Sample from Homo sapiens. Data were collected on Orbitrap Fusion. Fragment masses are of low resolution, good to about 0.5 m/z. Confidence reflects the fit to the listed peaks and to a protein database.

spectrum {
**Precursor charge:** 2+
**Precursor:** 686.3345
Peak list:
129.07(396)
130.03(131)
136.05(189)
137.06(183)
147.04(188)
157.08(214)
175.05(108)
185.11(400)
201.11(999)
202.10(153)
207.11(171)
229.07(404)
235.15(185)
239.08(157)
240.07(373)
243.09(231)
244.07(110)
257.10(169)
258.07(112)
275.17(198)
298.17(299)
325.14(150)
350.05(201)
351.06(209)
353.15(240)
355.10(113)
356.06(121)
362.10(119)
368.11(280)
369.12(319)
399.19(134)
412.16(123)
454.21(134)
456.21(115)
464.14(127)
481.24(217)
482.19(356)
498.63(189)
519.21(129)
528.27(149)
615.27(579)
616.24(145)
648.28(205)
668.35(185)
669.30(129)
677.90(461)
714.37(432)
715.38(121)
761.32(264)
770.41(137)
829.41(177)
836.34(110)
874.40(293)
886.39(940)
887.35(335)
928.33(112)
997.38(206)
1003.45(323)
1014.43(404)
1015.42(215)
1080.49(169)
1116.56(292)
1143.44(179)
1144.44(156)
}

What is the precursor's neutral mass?
1370.654 Da, i.e. (m/z − 1.00728) × 2.

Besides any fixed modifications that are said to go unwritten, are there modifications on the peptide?
Yes. Present: a heavy SILAC label on R12.

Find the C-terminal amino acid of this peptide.
It is arginine (R).

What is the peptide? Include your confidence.
#1 DLEQGDVSETIR[Label:13C(6)15N(4)]: confident, 99%

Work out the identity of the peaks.
y1 = 185.11, a2 = 201.11, b2 = 229.07, y2 = 298.17, y3 = 399.19, y4 = 528.27, y5 = 615.27, y5 M+1 = 616.24, y6 = 714.37, y6 M+1 = 715.38, y7 = 829.41, y8 = 886.39, y8 M+1 = 887.35, y9 = 1014.43, y9 M+1 = 1015.42, y10 = 1143.44, y10 M+1 = 1144.44

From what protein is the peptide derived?
DNA ligase 3 (LIG3, P49916), residues 344 to 355.